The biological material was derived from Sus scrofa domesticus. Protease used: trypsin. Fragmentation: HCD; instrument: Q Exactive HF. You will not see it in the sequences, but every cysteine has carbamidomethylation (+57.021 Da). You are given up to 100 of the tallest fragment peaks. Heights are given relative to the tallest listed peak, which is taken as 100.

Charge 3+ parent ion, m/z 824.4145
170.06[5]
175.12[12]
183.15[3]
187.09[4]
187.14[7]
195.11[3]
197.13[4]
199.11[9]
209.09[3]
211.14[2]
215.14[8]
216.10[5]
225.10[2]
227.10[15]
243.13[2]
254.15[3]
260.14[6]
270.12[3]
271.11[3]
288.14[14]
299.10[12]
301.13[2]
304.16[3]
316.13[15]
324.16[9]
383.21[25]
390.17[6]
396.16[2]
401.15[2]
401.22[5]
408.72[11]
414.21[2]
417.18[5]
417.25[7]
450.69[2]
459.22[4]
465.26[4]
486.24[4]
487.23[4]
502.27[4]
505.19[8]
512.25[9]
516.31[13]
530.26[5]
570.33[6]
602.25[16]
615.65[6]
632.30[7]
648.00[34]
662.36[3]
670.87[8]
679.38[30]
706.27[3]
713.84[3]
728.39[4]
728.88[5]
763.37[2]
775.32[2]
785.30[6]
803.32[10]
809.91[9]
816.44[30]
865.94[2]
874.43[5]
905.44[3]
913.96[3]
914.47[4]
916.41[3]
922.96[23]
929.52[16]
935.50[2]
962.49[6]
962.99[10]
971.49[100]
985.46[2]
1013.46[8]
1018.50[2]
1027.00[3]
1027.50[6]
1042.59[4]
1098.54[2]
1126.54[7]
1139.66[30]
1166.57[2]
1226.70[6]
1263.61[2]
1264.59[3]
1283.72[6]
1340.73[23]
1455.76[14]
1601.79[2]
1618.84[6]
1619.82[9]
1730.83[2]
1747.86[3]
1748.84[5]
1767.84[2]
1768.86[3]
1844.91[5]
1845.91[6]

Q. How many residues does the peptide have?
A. 21 residues.

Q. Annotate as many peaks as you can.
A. 175.12 = y1, 304.16 = y2, 417.25 = y3, 516.31 = y4, 679.38 = y5, 816.44 = y6, 408.72 = y6^2+, 929.52 = y7, 465.26 = y7^2+, 1139.66 = y9, 570.33 = y9^2+, 1226.70 = y10, 1283.72 = y11, 1340.73 = y12, 670.87 = y12^2+, 1455.76 = y13, 728.39 = y13^2+, 1618.84 = y14, 809.91 = y14^2+, 1747.86 = y15, 874.43 = y15^2+, 1844.91 = y16, 922.96 = y16^2+, 971.49 = y17^2+, 215.14 = b2, 401.22 = b3, 530.26 = b4, 1601.79 = y14-17, 1730.83 = y15-17, 913.96 = y16-18^2+, 962.49 = y17-18^2+, 1027.00 = y18-18^2+, 1027.50 = y18-17^2+, 197.13 = b2-18, 383.21 = b3-18, 512.25 = b4-18, 187.14 = a2, 502.27 = a4, 183.15 = int PI-28, 195.11 = int PP, 199.11 = int EP-28, 209.09 = int EP-18, 211.14 = int PI, 227.10 = int EP, 243.13 = int LE, 260.14 = int TW-28, 270.12 = int TW-18, 288.14 = int TW, 301.13 = int HY, 316.13 = int WE, 324.16 = int EPP, 390.17 = int PEY, 414.21 = int LHY, 505.19 = int PEYD, 602.25 = int PPEYD, 728.88 = y13^2+ 13C, 962.99 = y17-18^2+ 13C, 1845.91 = y16 13C

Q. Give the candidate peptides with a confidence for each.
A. LTWEPPEYDGGSPILHYVLER
Probability: 99%
Other candidates: n/a